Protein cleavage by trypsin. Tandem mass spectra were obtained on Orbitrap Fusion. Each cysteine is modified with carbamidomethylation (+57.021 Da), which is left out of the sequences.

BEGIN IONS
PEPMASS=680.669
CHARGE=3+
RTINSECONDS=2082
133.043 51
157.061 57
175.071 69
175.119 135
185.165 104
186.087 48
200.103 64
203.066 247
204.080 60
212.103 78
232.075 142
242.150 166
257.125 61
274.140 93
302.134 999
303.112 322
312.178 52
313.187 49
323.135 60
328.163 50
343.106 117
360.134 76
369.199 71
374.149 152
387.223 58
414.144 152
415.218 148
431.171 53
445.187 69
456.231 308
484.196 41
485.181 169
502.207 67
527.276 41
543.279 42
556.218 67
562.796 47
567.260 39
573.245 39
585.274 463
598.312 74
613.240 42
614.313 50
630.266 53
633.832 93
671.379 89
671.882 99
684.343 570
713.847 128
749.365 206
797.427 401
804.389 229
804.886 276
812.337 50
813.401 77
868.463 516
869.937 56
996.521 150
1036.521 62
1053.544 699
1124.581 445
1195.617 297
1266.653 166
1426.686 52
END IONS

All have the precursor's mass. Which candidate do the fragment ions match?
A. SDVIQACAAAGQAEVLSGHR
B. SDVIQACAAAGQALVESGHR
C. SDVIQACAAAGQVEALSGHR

Final answer: B, SDVIQACAAAGQALVESGHR.

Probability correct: 99%
Fragment ions:
302.134	b3
1053.544	y10
684.343	y6
868.463	y8
585.274	y5
1124.581	y11
797.427	y7
303.112	int. ACA
456.231	y4
1195.617	y12
804.886	y16-NH3++
203.066	b2
804.389	y16-H2O++
749.365	y15++
1266.653	y13
242.150	int. IQ
374.149	int. ACAA
996.521	y9
415.218	b4
232.075	int. AC
175.119	y1
713.847	y14++
274.140	a3
633.832	y13++
813.401	y16++
360.134	int. QAC
598.312	y12++
369.199	y3
175.071	a2
200.103	int. QA
1036.521	y10-NH3
257.125	int. AGQ
204.080	int. AC-CO
387.223	a4
869.937	y17++
431.171	int. QACA
1426.686	y14
312.178	y2
133.043	immonium C(cam)
614.313	b6
328.163	int. AAGQ
313.187	int. IQA
186.087	int. GQ
562.796	y11++
543.279	b5
527.276	y10++
567.260	y5-H2O